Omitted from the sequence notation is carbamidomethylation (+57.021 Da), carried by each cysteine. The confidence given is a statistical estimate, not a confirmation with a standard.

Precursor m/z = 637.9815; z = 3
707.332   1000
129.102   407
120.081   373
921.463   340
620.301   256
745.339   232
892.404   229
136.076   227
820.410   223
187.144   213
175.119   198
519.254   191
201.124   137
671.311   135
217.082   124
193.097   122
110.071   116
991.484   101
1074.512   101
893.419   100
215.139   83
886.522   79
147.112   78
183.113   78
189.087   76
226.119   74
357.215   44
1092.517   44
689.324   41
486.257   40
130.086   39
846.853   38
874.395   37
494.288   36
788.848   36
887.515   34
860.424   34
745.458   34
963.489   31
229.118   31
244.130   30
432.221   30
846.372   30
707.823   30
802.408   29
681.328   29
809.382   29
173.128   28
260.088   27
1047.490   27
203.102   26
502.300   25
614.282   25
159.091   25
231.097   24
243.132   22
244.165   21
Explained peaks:
175.119 → y1 +R
432.221 → y3 +QE
519.254 → y4 +S
620.301 → y5 +T
707.332 → y6 +S
820.410 → y7 +I
921.463 → y8 +T
244.130 → b2 +DK
357.215 → b3 +L
486.257 → b4 +E
745.339 → b7 +SGD
892.404 → b8 +F
991.484 → b9 +V
1092.517 → b10 +T
689.324 → y6-H2O
802.408 → y7-H2O
226.119 → b2-H2O
874.395 → b8-H2O
1074.512 → b10-H2O
173.128 → int. VT-CO
183.113 → int. VT-H2O
187.144 → int. TI-CO
189.087 → int. ST
201.124 → int. VT
215.139 → int. TI
217.082 → int. ES
243.132 → int. LE
260.088 → int. SGD
120.081 → imm(F)
Sequence: DKLESGDFVTISTSQER (near certain)
Mods: none; Precursor error: +0.3 ppm; Backbone bonds with an ion: 12 of 16; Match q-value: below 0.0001; From protein: Heat shock 70 kDa protein 17 (A0A3Q7I6P6); Location: 680-696; Protein's organism: Solanum lycopersicum

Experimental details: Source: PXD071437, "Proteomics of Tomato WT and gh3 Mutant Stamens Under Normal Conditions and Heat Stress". The sample was sourced from Solanum lycopersicum. Recorded for this sample: strain: Micro-Tom; material: stamens from 10 mm floral buds. Protease used: trypsin. Mass spectrometer: Q Exactive.